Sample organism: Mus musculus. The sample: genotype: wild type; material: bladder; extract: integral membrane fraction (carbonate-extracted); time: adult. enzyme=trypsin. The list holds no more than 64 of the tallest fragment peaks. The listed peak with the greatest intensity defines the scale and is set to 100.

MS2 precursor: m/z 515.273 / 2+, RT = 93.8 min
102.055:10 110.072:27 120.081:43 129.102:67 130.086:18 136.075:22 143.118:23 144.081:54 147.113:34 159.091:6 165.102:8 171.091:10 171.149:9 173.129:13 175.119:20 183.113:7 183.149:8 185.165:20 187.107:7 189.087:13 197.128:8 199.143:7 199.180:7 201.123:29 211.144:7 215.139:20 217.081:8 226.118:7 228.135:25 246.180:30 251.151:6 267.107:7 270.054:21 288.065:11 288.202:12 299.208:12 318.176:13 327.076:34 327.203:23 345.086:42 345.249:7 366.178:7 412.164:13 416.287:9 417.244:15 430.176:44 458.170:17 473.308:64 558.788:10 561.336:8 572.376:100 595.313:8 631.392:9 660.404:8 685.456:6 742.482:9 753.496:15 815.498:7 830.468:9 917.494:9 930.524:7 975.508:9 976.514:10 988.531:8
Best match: C[Pyro-carbamidomethyl]GSGIVGAVVK (0.70)
Precursor neutral mass: 1028.531 Da
Interpreted peaks: 129.102: y1-H2O | 130.086: y1-NH3 | 147.113: y1 | 228.135: internal-VGA | 246.180: y2 | 270.054: b3-H2O | 288.065: b3 | 327.076: b4-H2O | 327.203: internal-GIVG | 345.086: b4 | 345.249: y3 | 416.287: y4 | 430.176: a5 | 458.170: b5 | 473.308: y5 | 572.376: y6 | 685.456: y7 | 742.482: y8